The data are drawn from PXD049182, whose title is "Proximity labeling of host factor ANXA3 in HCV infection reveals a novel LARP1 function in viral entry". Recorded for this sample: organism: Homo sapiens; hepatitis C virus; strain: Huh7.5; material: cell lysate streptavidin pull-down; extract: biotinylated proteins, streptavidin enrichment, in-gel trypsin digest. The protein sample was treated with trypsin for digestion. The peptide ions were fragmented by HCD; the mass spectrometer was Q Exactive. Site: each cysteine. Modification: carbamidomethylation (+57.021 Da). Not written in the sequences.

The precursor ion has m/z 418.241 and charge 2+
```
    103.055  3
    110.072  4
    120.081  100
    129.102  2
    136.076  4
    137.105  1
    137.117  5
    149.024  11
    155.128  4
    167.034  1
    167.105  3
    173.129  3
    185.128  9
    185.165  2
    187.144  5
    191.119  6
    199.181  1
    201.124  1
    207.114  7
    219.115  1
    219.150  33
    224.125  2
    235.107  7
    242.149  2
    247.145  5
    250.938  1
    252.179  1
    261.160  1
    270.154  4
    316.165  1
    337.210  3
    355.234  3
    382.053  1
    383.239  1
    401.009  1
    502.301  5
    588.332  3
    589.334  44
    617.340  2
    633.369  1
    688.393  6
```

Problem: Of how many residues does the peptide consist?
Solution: It has 7 residues.

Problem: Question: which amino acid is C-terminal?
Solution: Arginine [R].

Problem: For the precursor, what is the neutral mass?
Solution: The calculation (m/z − 1.00728) × 2 returns 834.467 Da.

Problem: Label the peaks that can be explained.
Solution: y1 +R[+10.0083] (185.128), y2 +G (242.149), y3 +L (355.234), y4 +F (502.301), y5 +S (589.334), b2 +FV (247.145), b3-H2O (316.165), a2 (219.150), internal SF-CO (207.114), internal SF (235.107), internal FL (261.160), immonium F (120.081)

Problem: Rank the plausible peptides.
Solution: FVSFLGR[+10.0083] (very high)

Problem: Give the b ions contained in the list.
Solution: b2.

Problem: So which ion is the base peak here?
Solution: m/z 120.081 is assigned as immonium F, that is, the immonium ion of phenylalanine.

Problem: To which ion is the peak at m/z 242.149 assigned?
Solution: Ion y2 is the peak at m/z 242.149: the last 2 residues (GR), charge 1+.